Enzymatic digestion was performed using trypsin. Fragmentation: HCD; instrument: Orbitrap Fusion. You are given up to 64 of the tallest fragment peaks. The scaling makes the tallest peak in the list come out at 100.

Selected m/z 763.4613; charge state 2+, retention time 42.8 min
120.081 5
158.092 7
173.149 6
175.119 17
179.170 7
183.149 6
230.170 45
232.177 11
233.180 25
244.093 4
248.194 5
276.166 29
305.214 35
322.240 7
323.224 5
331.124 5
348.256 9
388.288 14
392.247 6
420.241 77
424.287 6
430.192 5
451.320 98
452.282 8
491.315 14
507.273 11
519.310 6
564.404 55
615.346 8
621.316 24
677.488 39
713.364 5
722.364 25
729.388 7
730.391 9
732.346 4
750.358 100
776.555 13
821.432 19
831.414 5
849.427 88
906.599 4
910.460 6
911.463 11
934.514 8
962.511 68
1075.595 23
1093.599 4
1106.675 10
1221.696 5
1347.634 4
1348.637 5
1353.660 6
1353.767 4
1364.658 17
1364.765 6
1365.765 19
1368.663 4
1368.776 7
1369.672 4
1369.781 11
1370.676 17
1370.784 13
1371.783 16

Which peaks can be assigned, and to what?
ion	m/z
b4	750.358
y1	451.320
b5	849.427
b1	420.241
b6	962.511
y2	564.404
y3	677.488
tag ion	305.214
a4	722.364
b3	621.316
b7	1075.595
a5	821.432
y4	776.555
b2	507.273
y7	1106.675
a6	934.514
a1	392.247
internal SNE	331.124
b5-H2O	831.414
internal SNEV	430.192
b4-H2O	732.346
internal NE	244.093

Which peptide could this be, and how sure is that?
[+304.2071]-DSNEVLLK[+304.2071] - 99%

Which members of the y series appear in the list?
y1, y2, y3, y4 and y7.

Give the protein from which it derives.
Mono-ADP ribosylhydrolase 2 (Macrod2, A0A8I5ZYG2), residues 283 to 290.

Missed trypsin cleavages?
No site was missed.

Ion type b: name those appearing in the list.
b1, b2, b3, b4, b5, b6 and b7.